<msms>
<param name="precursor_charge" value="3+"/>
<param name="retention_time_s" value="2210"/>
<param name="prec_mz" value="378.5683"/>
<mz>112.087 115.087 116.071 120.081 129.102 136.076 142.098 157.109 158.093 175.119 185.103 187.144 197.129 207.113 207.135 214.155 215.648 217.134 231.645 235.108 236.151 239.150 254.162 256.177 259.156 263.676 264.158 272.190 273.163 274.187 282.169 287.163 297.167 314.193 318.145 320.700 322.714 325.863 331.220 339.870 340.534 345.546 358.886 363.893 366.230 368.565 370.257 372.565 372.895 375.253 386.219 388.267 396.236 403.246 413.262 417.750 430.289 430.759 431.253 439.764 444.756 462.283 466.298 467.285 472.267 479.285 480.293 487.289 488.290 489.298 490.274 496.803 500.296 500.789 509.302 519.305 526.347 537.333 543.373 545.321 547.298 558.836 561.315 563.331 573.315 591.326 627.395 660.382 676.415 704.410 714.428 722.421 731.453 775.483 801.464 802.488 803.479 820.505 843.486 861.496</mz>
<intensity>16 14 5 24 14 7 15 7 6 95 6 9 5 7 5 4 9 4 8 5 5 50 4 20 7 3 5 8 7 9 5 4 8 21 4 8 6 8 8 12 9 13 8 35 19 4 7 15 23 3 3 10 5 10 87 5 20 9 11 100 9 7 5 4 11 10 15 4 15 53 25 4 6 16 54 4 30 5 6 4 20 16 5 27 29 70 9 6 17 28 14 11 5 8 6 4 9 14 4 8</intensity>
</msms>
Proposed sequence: VRFSTIVRR - almost certain, 99%
Modifications: none | Elemental formula: C50H88N18O12 | Theoretical neutral mass: 1132.6829 Da | Precursor error: +0.1 ppm | Explained intensity: 67% | Protein: Dual specificity protein phosphatase 1 (DUSP1, P28562) | Protein's organism: Homo sapiens
Labelled peaks: y1 (175.119) | y2 (331.220) | y3 (430.289) | y3(2+) (215.648) | y4 (543.373) | y4(2+) (272.190) | y5(2+) (322.714) | y6 (731.453) | y6(2+) (366.230) | y7(2+) (439.764) | y8(3+) (345.546) | b2 (256.177) | b3 (403.246) | b4 (490.274) | b5 (591.326) | b6 (704.410) | b7 (803.479) | b8(2+) (480.293) | y1-18 (157.109) | y1-17 (158.093) | y2-17 (314.193) | y3-17 (413.262) | y3-17(2+) (207.135) | y4-17 (526.347) | y4-17(2+) (263.676) | y5-17 (627.395) | y6-17 (714.428) | y7-17 (861.496) | y7-18(2+) (430.759) | y7-17(2+) (431.253) | y8-17(2+) (509.302) | b2-17 (239.150) | b2-17(2+) (120.081) | b3-17 (386.219) | b4-18 (472.267) | b5-18 (573.315) | b5-18(2+) (287.163) | a3 (375.253) | a4 (462.283) | a5 (563.331) | a6 (676.415) | a7 (775.483) | p-18(3+) (372.565) | p-17(3+) (372.895) | internal-FS-28 (207.113) | internal-FS (235.108) | Imm-R-17 (112.087)

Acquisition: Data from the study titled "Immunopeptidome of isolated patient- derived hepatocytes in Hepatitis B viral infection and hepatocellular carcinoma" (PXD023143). This one is from Homo sapiens. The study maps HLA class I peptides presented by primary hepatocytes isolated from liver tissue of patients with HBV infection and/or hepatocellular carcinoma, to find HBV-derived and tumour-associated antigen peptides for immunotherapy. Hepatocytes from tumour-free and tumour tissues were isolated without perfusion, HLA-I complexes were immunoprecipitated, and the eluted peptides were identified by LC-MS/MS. Sample details: extract: HLA-I bound peptides (immunoprecipitation). Enzyme: none (no digestion step). Fragmentation by HCD; spectra measured on Orbitrap Fusion Lumos.